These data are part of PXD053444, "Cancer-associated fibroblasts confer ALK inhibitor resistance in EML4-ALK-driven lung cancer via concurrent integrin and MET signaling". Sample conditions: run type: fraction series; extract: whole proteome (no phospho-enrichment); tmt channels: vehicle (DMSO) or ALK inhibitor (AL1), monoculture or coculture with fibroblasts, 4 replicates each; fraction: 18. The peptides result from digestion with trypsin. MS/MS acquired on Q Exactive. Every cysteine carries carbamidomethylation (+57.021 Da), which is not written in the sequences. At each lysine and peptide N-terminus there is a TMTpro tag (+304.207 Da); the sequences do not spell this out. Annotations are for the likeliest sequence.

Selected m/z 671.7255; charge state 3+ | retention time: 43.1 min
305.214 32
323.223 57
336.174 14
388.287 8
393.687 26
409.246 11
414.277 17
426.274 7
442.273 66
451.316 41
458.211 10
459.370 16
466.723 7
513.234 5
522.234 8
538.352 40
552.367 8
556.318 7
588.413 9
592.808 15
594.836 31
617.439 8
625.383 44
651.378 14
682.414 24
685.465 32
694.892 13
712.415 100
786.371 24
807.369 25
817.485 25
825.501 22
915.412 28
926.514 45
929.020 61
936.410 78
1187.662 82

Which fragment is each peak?
451.316: y(1), 538.352: y(2), 625.383: y(3), 712.415: y(4), 825.501: y(5), 817.485: b(4), 409.246: b(4)++, 594.836: b(8)++, 651.378: b(9)++, 694.892: b(10)++, 305.214: intact tag

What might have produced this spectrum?
- RLQDVSGQLSSSK: 0.99

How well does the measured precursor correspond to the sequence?
By calculation the m/z is 671.7243, which means an error of +1.7 ppm.